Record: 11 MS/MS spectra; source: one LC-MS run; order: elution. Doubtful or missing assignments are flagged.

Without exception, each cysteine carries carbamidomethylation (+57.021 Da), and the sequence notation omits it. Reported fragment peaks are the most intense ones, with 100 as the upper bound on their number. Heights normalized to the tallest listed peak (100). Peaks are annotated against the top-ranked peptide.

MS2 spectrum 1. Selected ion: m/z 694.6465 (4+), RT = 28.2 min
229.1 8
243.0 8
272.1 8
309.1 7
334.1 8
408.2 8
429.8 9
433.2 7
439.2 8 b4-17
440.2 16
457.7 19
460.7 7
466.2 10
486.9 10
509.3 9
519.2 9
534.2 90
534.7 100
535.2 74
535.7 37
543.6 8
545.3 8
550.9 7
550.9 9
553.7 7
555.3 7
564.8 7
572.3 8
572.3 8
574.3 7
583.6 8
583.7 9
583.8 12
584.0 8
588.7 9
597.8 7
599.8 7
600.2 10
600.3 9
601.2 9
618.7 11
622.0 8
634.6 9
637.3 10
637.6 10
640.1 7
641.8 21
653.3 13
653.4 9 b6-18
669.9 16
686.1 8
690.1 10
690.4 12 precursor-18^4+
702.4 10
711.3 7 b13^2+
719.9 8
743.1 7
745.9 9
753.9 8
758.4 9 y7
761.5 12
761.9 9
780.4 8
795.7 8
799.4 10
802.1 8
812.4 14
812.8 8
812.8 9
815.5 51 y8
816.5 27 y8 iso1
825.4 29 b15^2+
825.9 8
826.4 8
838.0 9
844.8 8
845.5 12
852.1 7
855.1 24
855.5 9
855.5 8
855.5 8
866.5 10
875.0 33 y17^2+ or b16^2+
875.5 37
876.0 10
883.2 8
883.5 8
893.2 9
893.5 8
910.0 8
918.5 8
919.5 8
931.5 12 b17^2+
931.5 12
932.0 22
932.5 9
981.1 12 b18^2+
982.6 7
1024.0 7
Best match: VLQDSKLDKASVHEVVLVGGSTRIPK
Match confidence: secure
Modified residues: none
Chemical formula: C122H211N35O38
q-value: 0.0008
Source protein: Heat shock protein 70 (Q6WGI4)
Precursor neutral mass: 2774.557 Da
Residues the ladder does not order: V1-H13, E14-V15, V16-L17, G20-K26

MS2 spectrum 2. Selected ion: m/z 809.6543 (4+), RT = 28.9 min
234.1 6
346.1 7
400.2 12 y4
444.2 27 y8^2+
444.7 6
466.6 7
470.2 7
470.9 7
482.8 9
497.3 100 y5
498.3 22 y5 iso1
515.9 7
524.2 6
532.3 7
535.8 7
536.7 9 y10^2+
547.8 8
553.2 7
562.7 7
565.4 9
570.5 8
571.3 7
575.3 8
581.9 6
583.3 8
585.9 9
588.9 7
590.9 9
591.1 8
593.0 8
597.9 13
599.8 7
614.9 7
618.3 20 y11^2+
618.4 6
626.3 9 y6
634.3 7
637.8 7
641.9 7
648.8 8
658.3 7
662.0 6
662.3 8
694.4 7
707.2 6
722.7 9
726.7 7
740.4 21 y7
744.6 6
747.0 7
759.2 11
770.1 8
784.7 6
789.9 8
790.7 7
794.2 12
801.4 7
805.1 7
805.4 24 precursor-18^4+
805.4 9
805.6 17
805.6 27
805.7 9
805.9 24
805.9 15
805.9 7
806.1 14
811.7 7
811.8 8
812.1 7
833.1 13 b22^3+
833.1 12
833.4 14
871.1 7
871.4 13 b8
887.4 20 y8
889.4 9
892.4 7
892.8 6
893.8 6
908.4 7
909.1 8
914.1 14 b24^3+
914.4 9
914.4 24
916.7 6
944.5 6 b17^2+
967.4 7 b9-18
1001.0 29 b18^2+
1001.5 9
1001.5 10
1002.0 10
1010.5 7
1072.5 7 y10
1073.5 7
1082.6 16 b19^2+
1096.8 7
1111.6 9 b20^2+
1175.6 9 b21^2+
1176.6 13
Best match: ESGVINDRNFKESKVALIYGQM[Oxidation]NEPPGAR
Match confidence: probable
Modified residues: oxidation on M22
Chemical formula: C139H223N41O46S
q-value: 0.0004
Source protein: ATP synthase subunit beta, chloroplastic (atpB, P31476)
Precursor neutral mass: 3234.588 Da
Residues the ladder does not order: E1-R8, N9-L17, P26-R29

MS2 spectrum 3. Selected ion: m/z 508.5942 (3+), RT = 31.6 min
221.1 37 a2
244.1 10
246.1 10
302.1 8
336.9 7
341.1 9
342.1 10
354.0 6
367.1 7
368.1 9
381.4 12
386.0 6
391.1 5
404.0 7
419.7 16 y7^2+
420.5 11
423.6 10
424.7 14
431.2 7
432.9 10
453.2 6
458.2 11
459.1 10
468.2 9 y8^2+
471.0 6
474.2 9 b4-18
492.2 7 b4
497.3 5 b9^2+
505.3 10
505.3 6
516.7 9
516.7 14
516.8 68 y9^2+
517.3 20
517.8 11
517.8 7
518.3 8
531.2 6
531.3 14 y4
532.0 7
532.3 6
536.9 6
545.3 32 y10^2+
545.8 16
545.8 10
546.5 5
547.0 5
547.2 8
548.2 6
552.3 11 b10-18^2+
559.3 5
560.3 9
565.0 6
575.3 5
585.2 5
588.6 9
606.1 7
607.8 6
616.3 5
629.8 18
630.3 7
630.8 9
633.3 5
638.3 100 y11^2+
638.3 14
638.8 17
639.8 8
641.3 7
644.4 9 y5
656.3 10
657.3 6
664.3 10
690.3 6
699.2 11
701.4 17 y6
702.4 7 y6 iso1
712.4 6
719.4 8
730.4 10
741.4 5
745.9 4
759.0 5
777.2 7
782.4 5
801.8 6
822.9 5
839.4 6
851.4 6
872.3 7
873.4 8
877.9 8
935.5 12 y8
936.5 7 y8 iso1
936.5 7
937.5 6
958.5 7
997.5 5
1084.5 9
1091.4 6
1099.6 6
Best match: TFWGPPHGIQVER
Match confidence: secure
Modified residues: none
Chemical formula: C71H102N20O18
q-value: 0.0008
Source protein: Ribulose bisphosphate carboxylase large chain (rbcL, P00878)
Precursor neutral mass: 1522.761 Da
Residues the ladder does not order: T1-F2, Q10-R13

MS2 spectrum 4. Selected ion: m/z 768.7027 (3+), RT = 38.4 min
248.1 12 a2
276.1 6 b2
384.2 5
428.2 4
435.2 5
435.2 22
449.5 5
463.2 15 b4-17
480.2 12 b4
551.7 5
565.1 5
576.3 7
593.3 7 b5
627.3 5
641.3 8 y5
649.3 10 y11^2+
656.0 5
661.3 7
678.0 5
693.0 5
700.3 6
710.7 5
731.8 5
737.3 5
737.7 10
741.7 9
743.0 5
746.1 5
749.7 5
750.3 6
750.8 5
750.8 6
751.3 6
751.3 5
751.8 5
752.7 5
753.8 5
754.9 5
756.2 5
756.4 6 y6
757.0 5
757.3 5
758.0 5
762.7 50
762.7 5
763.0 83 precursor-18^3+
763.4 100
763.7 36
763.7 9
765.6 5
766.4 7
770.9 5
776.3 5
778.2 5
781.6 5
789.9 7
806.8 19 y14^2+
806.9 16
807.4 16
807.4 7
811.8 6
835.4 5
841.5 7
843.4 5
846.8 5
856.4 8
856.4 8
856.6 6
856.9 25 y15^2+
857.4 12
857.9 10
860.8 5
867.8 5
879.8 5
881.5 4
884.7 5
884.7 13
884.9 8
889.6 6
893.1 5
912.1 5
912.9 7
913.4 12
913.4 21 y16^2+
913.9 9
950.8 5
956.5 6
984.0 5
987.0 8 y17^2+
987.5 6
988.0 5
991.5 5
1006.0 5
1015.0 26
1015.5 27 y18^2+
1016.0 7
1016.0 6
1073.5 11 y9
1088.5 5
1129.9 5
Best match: QFGFIVLTTSHGIM[Oxidation]DHEEAR
Match confidence: secure
Modified residues: oxidation on M14
Chemical formula: C101H154N28O32S
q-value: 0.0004
Source protein: 40S small subunit ribosomal protein uS8 (A0A7L5NWM3)
Precursor neutral mass: 2303.086 Da
Residues the ladder does not order: Q1-F2, L7-T9, S10-H11, G12-M14, H16-R20

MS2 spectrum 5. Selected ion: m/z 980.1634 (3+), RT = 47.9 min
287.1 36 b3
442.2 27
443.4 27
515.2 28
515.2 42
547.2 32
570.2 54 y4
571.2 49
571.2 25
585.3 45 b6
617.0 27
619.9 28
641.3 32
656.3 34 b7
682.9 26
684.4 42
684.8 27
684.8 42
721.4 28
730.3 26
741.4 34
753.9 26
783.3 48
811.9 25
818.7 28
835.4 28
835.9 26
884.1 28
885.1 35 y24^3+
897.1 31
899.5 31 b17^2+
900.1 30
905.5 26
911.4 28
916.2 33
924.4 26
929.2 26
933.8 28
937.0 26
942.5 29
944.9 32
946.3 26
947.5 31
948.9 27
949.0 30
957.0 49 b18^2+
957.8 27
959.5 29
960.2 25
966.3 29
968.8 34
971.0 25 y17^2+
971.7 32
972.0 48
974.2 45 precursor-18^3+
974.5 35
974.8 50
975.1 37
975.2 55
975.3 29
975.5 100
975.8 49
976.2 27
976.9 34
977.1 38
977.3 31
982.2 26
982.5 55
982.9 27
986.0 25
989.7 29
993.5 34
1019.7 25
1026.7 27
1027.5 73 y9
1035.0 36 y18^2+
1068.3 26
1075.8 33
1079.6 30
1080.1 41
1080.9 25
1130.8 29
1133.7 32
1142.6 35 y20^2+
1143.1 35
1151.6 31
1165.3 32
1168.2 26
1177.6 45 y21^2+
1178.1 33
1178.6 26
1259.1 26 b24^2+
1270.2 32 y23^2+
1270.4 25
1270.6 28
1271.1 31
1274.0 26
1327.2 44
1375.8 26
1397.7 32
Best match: TNALNAATIQASKTIIWNGPM[Oxidation]GVFEM[Oxidation]K
Match confidence: probable
Modified residues: oxidation on M21 and oxidation on M26
Chemical formula: C129H208N34O40S2
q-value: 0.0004
Source protein: Phosphoglycerate kinase (PGKP, Q66PT3)
Precursor neutral mass: 2937.468 Da
Residues the ladder does not order: T1-A3, N5-A6, T8-I9, A11-W17, G19-V23, E25-K27

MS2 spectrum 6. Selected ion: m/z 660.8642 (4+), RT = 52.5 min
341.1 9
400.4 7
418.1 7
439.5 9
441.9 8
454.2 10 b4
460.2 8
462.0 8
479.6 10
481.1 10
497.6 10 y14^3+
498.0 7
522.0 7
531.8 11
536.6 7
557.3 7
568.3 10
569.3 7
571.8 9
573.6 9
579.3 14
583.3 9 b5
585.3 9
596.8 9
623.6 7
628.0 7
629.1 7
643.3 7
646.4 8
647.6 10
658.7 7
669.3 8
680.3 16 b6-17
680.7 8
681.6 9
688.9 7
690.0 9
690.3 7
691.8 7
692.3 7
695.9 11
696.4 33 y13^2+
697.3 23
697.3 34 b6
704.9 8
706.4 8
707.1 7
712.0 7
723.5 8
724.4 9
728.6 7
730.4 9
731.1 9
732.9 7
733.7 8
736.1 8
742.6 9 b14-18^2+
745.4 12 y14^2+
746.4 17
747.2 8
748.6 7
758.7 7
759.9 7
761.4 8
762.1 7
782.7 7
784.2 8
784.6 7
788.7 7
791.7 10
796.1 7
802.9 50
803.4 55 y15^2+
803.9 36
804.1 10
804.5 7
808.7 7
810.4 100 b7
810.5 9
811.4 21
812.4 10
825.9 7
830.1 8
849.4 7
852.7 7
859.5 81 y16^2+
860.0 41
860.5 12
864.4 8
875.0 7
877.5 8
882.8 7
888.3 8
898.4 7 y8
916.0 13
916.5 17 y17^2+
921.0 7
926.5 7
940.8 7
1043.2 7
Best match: DLKPENLLLDVGGHIKITDFGFAK
Match confidence: secure
Modified residues: none
Chemical formula: C122H194N30O35
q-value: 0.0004
Source protein: cAMP-dependent protein kinase catalytic subunit (EPK2, Q9SXP9)
Precursor neutral mass: 2639.428 Da
Residues the ladder does not order: D1-P4, G12-K16, I17-K24

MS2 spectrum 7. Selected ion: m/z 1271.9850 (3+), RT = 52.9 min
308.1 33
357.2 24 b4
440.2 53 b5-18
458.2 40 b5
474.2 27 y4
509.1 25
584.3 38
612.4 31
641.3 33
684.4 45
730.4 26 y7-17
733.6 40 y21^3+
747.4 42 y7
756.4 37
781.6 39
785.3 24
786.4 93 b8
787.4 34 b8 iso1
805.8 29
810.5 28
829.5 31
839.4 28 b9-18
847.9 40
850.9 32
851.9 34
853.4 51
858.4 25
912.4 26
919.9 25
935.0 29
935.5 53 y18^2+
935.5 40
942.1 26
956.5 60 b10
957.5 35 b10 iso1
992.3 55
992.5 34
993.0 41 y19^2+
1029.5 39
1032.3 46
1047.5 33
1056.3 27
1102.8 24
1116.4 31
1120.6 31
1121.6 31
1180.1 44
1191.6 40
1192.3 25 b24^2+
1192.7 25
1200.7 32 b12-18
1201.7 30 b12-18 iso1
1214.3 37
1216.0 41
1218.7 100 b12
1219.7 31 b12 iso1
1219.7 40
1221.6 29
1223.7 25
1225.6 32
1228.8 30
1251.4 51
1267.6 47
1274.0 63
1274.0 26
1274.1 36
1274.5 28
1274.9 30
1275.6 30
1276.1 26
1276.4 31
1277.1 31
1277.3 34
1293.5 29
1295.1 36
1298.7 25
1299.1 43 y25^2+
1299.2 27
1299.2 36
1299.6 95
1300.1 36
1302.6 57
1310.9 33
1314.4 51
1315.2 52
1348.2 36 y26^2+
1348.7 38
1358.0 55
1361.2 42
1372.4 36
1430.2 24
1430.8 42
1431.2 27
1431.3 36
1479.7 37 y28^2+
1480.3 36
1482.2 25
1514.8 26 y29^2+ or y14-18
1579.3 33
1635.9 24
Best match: VGSITSIQAVYVPADDLTDPAPATTFAHLDATTVLSR
Match confidence: probable
Modified residues: none
Chemical formula: C169H269N43O57
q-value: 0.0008
Source protein: ATP synthase subunit beta, chloroplastic (atpB, P31476)
Precursor neutral mass: 3812.933 Da
Residues the ladder does not order: V1-I4, S6-Q8, P13-D16, L17-T18, P20-T24, T25-D30, A31-T33, V34-R37

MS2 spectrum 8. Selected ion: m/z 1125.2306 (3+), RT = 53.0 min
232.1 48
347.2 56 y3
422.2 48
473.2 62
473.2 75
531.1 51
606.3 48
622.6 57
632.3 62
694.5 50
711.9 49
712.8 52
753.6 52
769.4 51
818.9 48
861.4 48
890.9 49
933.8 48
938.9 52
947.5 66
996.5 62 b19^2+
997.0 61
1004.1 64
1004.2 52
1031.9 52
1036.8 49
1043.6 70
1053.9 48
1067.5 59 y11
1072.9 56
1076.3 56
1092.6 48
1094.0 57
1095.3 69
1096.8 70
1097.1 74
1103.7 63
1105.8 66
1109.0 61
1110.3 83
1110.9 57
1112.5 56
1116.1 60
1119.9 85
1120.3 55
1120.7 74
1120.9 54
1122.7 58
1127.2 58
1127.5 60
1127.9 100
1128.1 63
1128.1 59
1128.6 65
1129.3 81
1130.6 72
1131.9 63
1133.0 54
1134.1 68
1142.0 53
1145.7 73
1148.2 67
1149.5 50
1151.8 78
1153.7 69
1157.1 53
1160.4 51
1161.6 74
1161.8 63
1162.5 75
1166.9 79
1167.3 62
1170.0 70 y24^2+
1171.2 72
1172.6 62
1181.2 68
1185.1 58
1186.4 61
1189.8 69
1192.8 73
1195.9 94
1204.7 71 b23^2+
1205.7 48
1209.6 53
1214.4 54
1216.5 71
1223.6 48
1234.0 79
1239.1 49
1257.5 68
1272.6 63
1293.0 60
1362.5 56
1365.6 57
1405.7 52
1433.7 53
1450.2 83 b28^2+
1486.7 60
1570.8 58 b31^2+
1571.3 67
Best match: DFIKNM[Oxidation]ITGTSQADAAVLVIDSTTGGFEAGISK
Match confidence: probable
Modified residues: oxidation on M6
Chemical formula: C146H237N37O52S
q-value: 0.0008
Precursor neutral mass: 3372.670 Da
Residues the ladder does not order: D1-G9, T10-V19, I20-S22, T24-E28, A29-G30, S32-K33

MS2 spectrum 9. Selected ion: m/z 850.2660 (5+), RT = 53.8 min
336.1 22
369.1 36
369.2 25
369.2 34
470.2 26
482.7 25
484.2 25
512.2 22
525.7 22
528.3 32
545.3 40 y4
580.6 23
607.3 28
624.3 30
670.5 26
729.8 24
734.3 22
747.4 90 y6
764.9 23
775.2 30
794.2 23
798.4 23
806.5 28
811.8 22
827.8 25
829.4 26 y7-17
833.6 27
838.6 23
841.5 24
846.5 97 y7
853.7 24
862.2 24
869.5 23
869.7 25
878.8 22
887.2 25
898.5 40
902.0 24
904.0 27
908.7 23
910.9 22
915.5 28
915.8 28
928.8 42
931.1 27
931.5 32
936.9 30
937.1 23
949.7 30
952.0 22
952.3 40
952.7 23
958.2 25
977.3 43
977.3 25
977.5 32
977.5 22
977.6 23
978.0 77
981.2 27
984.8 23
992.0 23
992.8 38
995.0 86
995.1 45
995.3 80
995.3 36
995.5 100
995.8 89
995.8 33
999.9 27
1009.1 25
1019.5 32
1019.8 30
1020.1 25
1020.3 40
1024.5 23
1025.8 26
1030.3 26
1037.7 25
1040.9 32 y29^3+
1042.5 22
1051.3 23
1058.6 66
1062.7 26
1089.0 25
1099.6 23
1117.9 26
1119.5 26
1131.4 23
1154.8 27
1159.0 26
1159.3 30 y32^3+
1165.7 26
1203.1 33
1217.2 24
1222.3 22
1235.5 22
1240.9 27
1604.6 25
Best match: TAVATDTILNQKGQGVICVYVAIGQKASSVSQIVTTLEKR
Match confidence: uncertain
Precursor neutral mass: 4246.294 Da

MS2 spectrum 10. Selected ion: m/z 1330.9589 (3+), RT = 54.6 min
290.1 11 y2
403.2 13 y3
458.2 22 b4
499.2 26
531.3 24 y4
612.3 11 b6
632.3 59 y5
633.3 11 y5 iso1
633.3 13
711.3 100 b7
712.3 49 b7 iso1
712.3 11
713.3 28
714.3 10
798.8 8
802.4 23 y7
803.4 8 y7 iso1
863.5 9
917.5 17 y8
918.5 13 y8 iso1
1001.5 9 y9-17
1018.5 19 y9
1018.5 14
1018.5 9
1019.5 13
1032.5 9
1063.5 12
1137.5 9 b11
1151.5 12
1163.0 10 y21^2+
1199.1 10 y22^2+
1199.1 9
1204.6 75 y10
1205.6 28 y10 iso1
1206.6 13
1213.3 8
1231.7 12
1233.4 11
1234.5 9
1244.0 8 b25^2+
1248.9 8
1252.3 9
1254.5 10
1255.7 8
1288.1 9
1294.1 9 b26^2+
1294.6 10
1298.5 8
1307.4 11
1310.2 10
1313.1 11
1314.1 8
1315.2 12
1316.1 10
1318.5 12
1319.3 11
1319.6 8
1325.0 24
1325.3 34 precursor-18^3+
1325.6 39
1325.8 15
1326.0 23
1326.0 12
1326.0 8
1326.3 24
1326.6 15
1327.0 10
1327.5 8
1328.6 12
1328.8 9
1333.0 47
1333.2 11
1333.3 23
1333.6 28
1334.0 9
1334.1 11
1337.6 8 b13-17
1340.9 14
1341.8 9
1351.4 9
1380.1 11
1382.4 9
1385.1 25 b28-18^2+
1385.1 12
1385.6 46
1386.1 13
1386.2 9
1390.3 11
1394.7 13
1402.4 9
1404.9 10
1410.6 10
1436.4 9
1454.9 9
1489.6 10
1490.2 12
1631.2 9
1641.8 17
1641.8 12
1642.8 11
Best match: MTPQPGVPAEECGAAVAAESSTGTWTTVWTDGLTQLDR
Match confidence: probable
Modified residues: only the fixed ones
Chemical formula: C170H264N46O61S2
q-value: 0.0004
Source protein: Ribulose bisphosphate carboxylase large chain (rbcL, P00878)
Precursor neutral mass: 3989.855 Da
Residues the ladder does not order: M1-Q4, P5-G6, P8-E11, C12-V16, A18-W25, T27-V28, G32-L33, D37-R38

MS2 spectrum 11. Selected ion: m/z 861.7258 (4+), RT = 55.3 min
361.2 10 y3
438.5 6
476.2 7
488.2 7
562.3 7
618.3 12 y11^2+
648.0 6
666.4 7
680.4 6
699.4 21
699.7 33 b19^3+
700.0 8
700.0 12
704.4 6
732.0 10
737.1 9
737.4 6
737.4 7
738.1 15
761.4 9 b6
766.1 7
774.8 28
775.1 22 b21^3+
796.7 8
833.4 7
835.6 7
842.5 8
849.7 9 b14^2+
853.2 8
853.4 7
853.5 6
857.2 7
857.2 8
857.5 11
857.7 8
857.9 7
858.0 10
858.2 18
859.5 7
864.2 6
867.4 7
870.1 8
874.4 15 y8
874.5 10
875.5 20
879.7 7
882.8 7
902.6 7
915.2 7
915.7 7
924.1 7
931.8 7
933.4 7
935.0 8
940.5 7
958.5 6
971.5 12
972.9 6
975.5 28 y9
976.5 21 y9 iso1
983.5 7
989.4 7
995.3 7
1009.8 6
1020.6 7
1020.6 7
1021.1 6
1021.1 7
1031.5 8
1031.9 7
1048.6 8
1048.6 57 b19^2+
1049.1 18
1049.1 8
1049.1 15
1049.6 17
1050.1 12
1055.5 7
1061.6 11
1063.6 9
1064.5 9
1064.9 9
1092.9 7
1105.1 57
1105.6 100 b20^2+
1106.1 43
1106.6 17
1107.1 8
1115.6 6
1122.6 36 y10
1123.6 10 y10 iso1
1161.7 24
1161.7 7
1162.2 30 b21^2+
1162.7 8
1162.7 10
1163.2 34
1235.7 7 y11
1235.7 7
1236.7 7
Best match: NELLYQRLVREGLLAGNVGLIFTNGDLNTIK
Match confidence: probable
Modified residues: none
Chemical formula: C154H255N43O46
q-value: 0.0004
Source protein: 60S large subunit ribosomal protein uL10 (A0A7L5NT17)
Precursor neutral mass: 3442.874 Da
Residues the ladder does not order: N1-Q6, R7-L14, A15-G19, N24-N28, T29-K31

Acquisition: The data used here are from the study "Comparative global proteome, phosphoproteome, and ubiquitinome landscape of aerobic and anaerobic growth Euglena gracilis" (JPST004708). Sample species: Euglena gracilis. Recorded for this sample: strain: NIES-48; material: cells; treatment: aerobic; medium: nitrogen-free modified Cramer-Myers medium pH 3.5; extract: K-epsilon-GG ubiquitin remnant peptide enrichment; method: timsTOF HT, 60 min gradient, DDA. Protein cleavage by trypsin. MS2 resolution: low (0.5 m/z tolerance).